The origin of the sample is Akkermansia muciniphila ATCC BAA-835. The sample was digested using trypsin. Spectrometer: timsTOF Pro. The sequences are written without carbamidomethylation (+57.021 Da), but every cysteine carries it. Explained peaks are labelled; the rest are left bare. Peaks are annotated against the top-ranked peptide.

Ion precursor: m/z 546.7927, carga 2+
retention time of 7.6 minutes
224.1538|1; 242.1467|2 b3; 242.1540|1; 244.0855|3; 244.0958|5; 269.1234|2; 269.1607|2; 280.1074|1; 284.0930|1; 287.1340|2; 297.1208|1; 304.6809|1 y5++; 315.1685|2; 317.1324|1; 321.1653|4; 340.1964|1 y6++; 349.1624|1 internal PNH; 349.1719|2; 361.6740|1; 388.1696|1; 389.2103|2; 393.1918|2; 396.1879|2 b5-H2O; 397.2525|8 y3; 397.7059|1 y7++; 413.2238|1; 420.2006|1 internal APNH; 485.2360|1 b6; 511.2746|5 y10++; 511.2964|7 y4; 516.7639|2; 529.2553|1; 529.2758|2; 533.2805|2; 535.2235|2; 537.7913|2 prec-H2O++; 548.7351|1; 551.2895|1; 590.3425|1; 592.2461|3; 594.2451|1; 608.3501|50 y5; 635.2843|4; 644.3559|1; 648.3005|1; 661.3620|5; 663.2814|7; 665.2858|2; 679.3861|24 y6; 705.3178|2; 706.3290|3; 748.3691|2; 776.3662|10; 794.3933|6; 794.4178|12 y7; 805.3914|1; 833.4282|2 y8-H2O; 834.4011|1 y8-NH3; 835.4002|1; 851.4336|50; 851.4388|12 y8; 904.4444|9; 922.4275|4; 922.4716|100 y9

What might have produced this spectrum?
AVAGDAPNHLK
How sure: very strong

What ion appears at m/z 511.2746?
Ion: y10++. m/z: 511.2746. Corresponds to the last 10 residues (VAGDAPNHLK), charge 2+.

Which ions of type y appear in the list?
y3, y4, y5, y6, y7, y8, y9 and y10.

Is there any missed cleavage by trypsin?
Missed cleavages: none.